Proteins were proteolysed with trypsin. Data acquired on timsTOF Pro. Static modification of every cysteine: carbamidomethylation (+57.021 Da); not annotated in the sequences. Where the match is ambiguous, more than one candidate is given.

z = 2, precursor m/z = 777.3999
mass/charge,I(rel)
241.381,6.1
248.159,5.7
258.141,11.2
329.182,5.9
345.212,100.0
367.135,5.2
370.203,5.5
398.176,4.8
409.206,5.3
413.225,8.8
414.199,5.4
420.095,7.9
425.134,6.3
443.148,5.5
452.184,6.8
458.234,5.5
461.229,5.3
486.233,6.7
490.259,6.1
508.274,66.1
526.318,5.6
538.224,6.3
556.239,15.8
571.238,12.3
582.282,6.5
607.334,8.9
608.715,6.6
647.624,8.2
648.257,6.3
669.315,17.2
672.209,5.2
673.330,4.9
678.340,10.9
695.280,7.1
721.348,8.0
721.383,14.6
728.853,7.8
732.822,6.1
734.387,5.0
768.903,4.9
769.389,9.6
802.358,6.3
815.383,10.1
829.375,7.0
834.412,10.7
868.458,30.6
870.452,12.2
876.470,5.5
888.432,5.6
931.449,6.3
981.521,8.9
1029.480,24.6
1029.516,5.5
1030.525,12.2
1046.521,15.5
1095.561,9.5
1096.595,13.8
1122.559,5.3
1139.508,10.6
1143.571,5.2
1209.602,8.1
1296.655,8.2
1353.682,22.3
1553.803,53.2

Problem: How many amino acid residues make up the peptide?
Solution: Residues: 14.

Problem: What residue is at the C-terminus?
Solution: K, lysine.

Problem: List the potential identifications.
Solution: SIGSNNLFNVYPTK
ID confidence: 0.99

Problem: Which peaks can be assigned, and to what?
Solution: y2 = 248.159, y3 = 345.212, y4 = 508.274, y5 = 607.334, y6 = 721.383, y7 = 868.458, y11 = 1296.655, y12 = 1353.682, b3 = 258.141, b10 = 1046.521, b11 = 1209.602, y4-H2O = 490.259, b6-NH3 = 556.239, b7-NH3 = 669.315